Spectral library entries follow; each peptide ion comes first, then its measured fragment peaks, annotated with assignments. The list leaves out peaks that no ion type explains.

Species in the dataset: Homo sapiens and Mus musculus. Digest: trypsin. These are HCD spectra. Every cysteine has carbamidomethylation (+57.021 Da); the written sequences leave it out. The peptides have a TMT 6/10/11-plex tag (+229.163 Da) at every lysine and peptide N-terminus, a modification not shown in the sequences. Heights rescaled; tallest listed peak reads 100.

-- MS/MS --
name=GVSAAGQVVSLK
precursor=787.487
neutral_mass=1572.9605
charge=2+
230.170|100.0 intact tag
259.195|3.4 a1
285.158|3.5 int GQV
287.192|23.0 b1
358.266|13.3 a2
376.276|37.9 y1
386.263|20.0 b2
445.300|3.7 a3
473.293|11.1 b3
489.361|12.7 y2
516.333|7.3 a4
544.331|18.2 b4
576.392|15.6 y3
615.370|13.6 b5
672.389|10.1 b6
675.466|6.7 y4
772.455|7.2 a7
778.967|5.6 precursor-NH3^2
800.448|25.5 b7
882.489|4.6 b8-NH3
899.523|13.2 b8
998.587|7.1 b9
1030.645|3.6 y8
1031.656|4.6 y8 iso1
1181.684|5.6 b11-NH3
P(correct): 99%

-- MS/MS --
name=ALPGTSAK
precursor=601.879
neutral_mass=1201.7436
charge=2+
155.081|1.6 int PG
230.170|57.6 intact tag
256.129|2.3 int PGT
273.212|27.1 a1
301.207|100.0 b1
376.276|21.5 y1
386.235|2.5 y6-H2O^2
386.297|28.8 a2
395.237|4.7 y6^2
414.292|75.7 b2
447.313|10.7 y2
451.779|2.2 y7^2
511.344|1.4 b3
534.346|13.2 y3
568.366|3.3 b4
592.873|3.5 precursor-H2O^2
641.420|1.7 a5
669.414|4.2 b5
692.415|12.5 y5
728.447|1.4 a6
756.447|3.8 b6
771.458|4.9 y6-H2O
789.468|98.2 y6
827.483|2.5 b7
884.540|1.2 y7-H2O
902.553|12.8 y7
P(correct): 99%

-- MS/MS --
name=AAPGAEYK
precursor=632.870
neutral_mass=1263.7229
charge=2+
155.081|2.1 int PG
226.118|5.8 int APG
230.170|100.0 intact tag
258.108|1.1 int GAE
273.212|31.6 a1
297.156|1.4 int APGA
301.207|82.3 b1
344.249|36.4 a2
355.161|8.4 int PGAE
372.244|84.5 b2
376.276|36.5 y1
447.250|7.7 y6^2
469.296|2.1 b3
482.770|2.1 y7^2
518.225|3.2 int PGAEY
526.319|5.8 b4
539.339|33.7 y2
569.362|6.2 a5
597.355|8.2 b5
623.870|6.5 precursor-H2O^2
650.371|2.7 y3-H2O
668.382|13.3 y3
698.403|4.3 a6
726.398|17.2 b6
796.440|13.2 y5
875.482|2.0 y6-H2O
889.468|7.4 b7
893.493|73.9 y6
946.515|1.5 y7-H2O
964.530|20.3 y7
P(correct): 99%

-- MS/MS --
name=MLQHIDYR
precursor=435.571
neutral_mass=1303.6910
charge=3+
110.071|71.9 immonium H
112.087|2.4 immonium R-NH3
136.075|8.2 immonium Y
158.092|7.9 y1-NH3
175.118|24.6 y1
223.155|7.0 int HI-CO
229.119|2.0 int ID
230.169|29.9 intact tag
251.102|7.2 int DY-CO
251.149|3.3 int HI
279.097|1.9 int DY
320.171|1.1 y2-H2O
321.155|9.8 y2-NH3
333.215|12.4 a1
338.181|100.0 y2
352.179|3.1 y5^2
361.210|43.9 b1
361.697|2.4 b4-NH3^2
366.176|2.8 int HID
370.208|3.7 b4^2
446.299|9.4 a2
453.208|17.0 y3
474.293|40.5 b2
484.265|1.8 b6^2
566.292|12.6 y4
574.356|10.1 a3
602.351|37.9 b3
703.348|6.2 y5
711.417|1.2 a4
722.377|2.4 b4-NH3
739.411|2.0 b4
814.381|2.4 y6-NH3
P(correct): 99%

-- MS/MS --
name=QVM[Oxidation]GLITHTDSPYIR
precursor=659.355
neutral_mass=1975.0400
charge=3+
110.071|56.4 immonium H
136.075|6.2 immonium Y
158.092|5.9 y1-NH3
175.119|36.1 y1
211.119|6.3 int TH-CO
221.103|4.9 int TH-H2O
230.170|95.3 intact tag
239.114|28.2 int TH
261.123|5.5 int PY
271.175|9.4 y2-NH3
288.202|3.7 y2
330.234|10.0 a1
348.155|4.7 int SPY
358.229|33.0 b1
429.302|31.9 a2
457.297|33.5 b2
485.741|26.0 y8-H2O^2
494.747|12.9 y8^2
531.292|8.1 y4-NH3
536.263|7.9 y9-H2O^2
540.332|12.2 b3-CH4SO
545.268|6.6 y9^2
548.321|18.7 y4
597.354|44.9 b4-CH4SO
604.332|11.6 b3
617.346|4.0 y5-H2O
618.323|4.2 y5-NH3
635.350|100.0 y5
653.354|3.7 precursor-H2O^3
661.353|55.2 b4
671.352|3.5 b10^2
705.867|4.6 b11-H2O^2
710.438|59.1 b5-CH4SO
746.441|16.3 a5
750.377|37.5 y6
774.434|38.3 b5
823.521|24.6 b6-CH4SO
833.414|8.0 y7-H2O
851.424|68.9 y7
887.520|15.5 b6
924.566|15.6 b7-CH4SO
1071.513|7.7 y9-H2O
1089.529|31.4 y9
1202.608|5.4 y10
P(correct): 99%

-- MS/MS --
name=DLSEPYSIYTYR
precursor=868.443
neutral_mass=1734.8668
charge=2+
136.075|25.3 immonium Y
158.092|7.8 y1-NH3
175.119|43.5 y1
230.170|100.0 intact tag
233.128|8.4 int PY-CO
237.123|15.9 int YT-CO
247.107|3.7 int YT-H2O
261.123|9.4 int PY
265.118|10.3 int YT
321.156|18.7 y2-NH3
330.146|18.5 int PYS-H2O
338.182|9.0 y2
345.197|84.7 b1
348.155|14.4 int PYS
422.203|9.2 y3-NH3
430.286|22.3 a2
439.230|6.7 y3
458.281|29.2 b2
461.238|4.6 int PYSI
517.319|9.9 a3
527.303|5.5 b3-H2O
545.313|38.5 b3
585.265|8.4 y4-NH3
602.293|9.9 y4
646.360|26.8 a4
656.343|10.9 b4-H2O
674.355|95.8 b4
715.378|6.1 y5
771.406|7.8 b5
802.411|8.0 y6
859.437|29.0 precursor-H2O^2
906.478|6.2 a6
934.471|20.5 b6
965.472|4.9 y7
1003.491|26.4 b7-H2O
1021.504|33.2 b7
1045.498|4.6 y8-NH3
1062.524|78.3 y8
1116.575|10.6 b8-H2O
1134.582|13.9 b8
1191.570|12.6 y9
1278.599|29.0 y10
1297.661|5.7 b9
1380.688|4.1 b10-H2O
1391.680|46.2 y11
P(correct): 99%